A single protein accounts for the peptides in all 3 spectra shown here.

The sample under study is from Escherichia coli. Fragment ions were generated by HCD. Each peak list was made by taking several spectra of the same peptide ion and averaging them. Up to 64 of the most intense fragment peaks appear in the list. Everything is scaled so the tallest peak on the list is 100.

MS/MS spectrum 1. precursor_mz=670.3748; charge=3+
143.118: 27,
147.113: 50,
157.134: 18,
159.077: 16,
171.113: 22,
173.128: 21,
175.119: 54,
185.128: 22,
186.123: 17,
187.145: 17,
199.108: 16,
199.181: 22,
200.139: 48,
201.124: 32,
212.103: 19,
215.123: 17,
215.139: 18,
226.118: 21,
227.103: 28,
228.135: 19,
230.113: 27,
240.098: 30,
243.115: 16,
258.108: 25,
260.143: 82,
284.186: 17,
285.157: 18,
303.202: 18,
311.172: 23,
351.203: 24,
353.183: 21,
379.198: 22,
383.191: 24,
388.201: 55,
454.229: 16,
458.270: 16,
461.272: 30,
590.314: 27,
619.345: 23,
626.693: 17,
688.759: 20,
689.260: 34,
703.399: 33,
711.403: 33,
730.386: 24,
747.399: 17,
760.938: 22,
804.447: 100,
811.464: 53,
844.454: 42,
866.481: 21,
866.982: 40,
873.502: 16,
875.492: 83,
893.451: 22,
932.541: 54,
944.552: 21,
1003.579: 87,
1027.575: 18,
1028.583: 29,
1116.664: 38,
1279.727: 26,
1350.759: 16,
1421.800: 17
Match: MKQTVAAYIAKTLESAGVK, firm
Peak annotations:
y1 147.113
y3 303.202
y5 461.272
y6 590.314
y7 703.399
y8 804.447
y9 932.541
y10 1003.579
y11 1116.664
y12 1279.727
y13 1350.759
y14 1421.800
y14(2+) 711.403
y15(2+) 760.938
y16(2+) 811.464
y17(2+) 875.492
y18(3+) 626.693
b2 260.143
b3 388.201
b7 730.386
b8 893.451
y17-H2O(2+) 866.481
y17-NH3(2+) 866.982
b2-NH3 243.115
internal VA-CO 143.118
internal IA-CO 157.134
internal SA 159.077
internal VA 171.113
internal TV-CO 173.128
internal IA 185.128
internal TL-CO 187.145
internal AK 200.139
internal TV 201.124
internal QT-H2O 212.103
internal TL 215.139
internal AGV 228.135
internal QT 230.113

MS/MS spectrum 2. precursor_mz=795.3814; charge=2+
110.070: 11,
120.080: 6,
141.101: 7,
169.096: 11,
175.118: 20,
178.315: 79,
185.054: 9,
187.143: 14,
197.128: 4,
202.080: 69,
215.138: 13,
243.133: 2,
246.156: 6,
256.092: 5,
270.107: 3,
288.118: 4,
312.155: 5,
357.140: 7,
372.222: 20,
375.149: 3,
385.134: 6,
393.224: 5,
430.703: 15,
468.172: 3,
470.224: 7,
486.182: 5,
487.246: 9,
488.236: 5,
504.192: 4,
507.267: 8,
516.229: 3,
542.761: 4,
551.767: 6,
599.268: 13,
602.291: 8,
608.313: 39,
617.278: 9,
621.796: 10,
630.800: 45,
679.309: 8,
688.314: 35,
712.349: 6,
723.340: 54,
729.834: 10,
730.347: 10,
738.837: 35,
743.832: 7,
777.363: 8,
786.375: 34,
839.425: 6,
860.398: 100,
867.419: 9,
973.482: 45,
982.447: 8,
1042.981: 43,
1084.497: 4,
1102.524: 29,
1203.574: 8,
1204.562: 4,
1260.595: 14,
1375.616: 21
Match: LTDGTELHDTNFAR, firm
Peak annotations:
y1 175.118
y2 246.156
y3 393.224
y4 507.267
y5 608.313
y6 723.340
y7 860.398
y7(2+) 430.703
y8 973.482
y8(2+) 487.246
y9 1102.524
y9(2+) 551.767
y10 1203.574
y10(2+) 602.291
y11 1260.595
y11(2+) 630.800
y12 1375.616
y12(2+) 688.314
y13(2+) 738.837
b2 215.138
b5 488.236
b6 617.278
b8 867.419
b9 982.447
b11(2+) 599.268
y9-H2O(2+) 542.761
y11-H2O(2+) 621.796
y12-H2O(2+) 679.309
y13-H2O(2+) 729.834
b2-H2O 197.128
b3-H2O 312.155
b5-H2O 470.224
b7-H2O 712.349
a2 187.143
a8 839.425
p-H2O(2+) 786.375
internal EL 243.133
internal GTE-H2O 270.107
internal GTE 288.118
internal TDGT 375.149
immonium H 110.070
immonium F 120.080
y13-H2O(2+) iso1 730.347
y10 iso1 1204.562

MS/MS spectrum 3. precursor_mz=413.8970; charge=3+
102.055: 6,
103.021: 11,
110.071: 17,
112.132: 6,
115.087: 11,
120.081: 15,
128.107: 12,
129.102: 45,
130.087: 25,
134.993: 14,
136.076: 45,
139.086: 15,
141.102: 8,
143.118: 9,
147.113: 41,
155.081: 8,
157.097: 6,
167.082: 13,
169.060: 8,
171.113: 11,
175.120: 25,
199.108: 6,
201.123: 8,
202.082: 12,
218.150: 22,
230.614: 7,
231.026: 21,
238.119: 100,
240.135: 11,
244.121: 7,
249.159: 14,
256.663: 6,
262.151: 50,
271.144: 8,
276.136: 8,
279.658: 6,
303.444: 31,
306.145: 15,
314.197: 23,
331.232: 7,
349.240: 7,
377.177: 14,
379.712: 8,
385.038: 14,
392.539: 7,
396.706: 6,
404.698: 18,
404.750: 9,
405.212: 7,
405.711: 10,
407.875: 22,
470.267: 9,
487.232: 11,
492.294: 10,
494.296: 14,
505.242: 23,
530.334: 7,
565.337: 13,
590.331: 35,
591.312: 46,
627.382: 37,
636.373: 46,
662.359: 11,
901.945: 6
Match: M(ox)KQTVAAYIAK, firm
Peak annotations:
y1 147.113
y2 218.150
y3 331.232
y4 494.296
y5 565.337
y6 636.373
b2 276.136
b4 505.242
y1-H2O 129.102
y1-NH3 130.087
y2-NH3 201.123
b4-H2O 487.232
b4-H2O(2+) 244.121
internal AAY 306.145
internal VAAY 405.212
immonium Y 136.076

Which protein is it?
Pyruvate dehydrogenase [ubiquinone] (poxB, P07003).

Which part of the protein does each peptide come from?
MKQTVAAYIAK (1-11), MKQTVAAYIAKTLESAGVK (1-19), LTDGTELHDTNFAR (476-489).

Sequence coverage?
33/572 residues (6%).